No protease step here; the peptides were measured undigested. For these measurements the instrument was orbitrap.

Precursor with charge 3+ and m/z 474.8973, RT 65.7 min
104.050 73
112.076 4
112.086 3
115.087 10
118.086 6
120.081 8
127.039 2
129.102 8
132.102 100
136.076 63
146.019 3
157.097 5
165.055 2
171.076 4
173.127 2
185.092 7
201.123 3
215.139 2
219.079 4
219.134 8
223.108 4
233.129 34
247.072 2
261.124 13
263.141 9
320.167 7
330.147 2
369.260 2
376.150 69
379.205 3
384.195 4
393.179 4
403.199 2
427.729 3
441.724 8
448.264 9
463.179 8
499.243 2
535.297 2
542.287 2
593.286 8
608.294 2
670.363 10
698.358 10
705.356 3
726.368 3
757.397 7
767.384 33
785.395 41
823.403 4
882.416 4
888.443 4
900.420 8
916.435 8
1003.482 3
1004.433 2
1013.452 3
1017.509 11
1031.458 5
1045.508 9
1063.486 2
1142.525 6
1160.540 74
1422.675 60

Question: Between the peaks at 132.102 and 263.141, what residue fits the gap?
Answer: It works out to 131.039, which fits methionine (M) (residue mass 131.040).

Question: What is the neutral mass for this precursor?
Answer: The value is 1421.670 Da, the product of (m/z − 1.00728) and 3.

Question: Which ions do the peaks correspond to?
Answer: y1 (132.10), b9 (1160.54), internal PYD (376.15), imm Y (136.08), p (1422.68), b6 (785.40), internal PY-28 (233.13), b6-18 (767.38), internal PY (261.12), a8 (1017.51), b5 (698.36), a5 (670.36), b3 (448.26), y2 (263.14), b8 (1045.51), b7^2+ (441.72), internal SPYD (463.18), b2 (320.17), a6 (757.40), internal SP (185.09), b9-18 (1142.53), internal SP-28 (157.10), b6-18^2+ (384.20), internal DM-28 (219.08), imm R-17 (112.09), internal DM (247.07), b4 (535.30)

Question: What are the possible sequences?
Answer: RYKSYSPYDML
Estimated confidence: firm

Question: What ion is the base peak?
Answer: Ion: y1. m/z: 132.102. Corresponds to the last residue (L), charge 1+.

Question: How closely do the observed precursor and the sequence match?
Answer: The theoretical m/z is 474.8956, which gives an error of +3.6 ppm.

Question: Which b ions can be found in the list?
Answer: b2, b3, b4, b5, b6, b7, b8 and b9.

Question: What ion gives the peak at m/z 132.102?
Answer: What appears at m/z 132.102 is y1, namely the last residue (L), charge 1+.